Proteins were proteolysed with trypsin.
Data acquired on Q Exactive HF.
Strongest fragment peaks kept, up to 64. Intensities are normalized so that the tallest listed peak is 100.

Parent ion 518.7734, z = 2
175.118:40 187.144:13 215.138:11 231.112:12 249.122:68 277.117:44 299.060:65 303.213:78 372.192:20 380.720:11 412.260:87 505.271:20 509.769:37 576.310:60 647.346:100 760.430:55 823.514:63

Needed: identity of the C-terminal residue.
Residue: arginine (R).

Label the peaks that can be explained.
175.12 y1, 303.21 y2, 505.27 y4, 576.31 y5, 647.35 y6, 760.43 y7, 380.72 y7²⁺, 277.12 b2, 372.19 b3-H2O, 249.12 a2, 509.77 p-H2O²⁺

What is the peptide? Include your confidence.
EFLAASDKR, 0.99

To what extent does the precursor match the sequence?
Against the calculated m/z of 518.7747, the error is -2.6 ppm.

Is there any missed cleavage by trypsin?
The number of missed sites is 1: after K8.